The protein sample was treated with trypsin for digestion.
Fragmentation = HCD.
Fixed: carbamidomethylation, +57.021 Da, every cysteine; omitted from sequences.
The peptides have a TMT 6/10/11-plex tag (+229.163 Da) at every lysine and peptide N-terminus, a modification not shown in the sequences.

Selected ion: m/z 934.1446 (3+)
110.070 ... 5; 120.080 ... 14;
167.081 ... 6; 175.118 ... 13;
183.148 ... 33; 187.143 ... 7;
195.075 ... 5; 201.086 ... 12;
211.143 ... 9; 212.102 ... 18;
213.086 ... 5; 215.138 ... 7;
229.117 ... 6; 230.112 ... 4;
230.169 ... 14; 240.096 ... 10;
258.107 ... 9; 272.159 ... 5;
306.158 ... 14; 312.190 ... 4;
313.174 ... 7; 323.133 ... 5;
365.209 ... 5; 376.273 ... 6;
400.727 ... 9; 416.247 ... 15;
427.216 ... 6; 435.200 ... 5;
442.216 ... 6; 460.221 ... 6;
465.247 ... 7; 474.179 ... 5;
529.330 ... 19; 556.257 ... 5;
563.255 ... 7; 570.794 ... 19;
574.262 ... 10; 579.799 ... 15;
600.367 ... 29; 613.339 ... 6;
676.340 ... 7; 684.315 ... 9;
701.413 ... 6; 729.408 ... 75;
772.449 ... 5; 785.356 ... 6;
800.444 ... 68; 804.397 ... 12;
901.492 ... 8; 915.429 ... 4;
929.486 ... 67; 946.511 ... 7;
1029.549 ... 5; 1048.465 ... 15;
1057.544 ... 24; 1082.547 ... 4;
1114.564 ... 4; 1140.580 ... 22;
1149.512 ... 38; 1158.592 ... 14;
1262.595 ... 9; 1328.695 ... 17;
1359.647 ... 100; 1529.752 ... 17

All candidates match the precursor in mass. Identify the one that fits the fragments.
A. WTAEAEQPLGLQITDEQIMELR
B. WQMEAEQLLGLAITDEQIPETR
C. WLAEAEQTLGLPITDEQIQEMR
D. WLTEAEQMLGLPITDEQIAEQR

Answer: C (WLAEAEQTLGLPITDEQIQEMR). b and y ions that find a matching peak: 2 for A, 3 for B, 20 for C and 3 for D.

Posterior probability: 99%
Interpreted peaks: 175.118 -> y1, 306.158 -> y2, 435.200 -> y3, 563.255 -> y4, 676.340 -> y5, 804.397 -> y6, 1048.465 -> y8, 1149.512 -> y9, 1262.595 -> y10, 1359.647 -> y11, 1529.752 -> y13, 416.247 -> b1, 529.330 -> b2, 600.367 -> b3, 729.408 -> b4, 800.444 -> b5, 929.486 -> b6, 1057.544 -> b7, 1158.592 -> b8, 1328.695 -> b10, 915.429 -> y7-18, 1140.580 -> b8-18, 701.413 -> a4, 772.449 -> a5, 901.492 -> a6, 1029.549 -> a7, 183.148 -> internal LP-28, 187.143 -> internal TL-28, 201.086 -> internal AE, 211.143 -> internal LP, 212.102 -> internal QT-18, 215.138 -> internal TL, 230.112 -> internal QT, 240.096 -> internal EQ-18, 258.107 -> internal EQ, 272.159 -> internal TLG, 312.190 -> internal PIT, 427.216 -> internal PITD, 474.179 -> internal TDEQ, 556.257 -> internal PITDE, 684.315 -> internal PITDEQ, 230.169 -> cleaved tag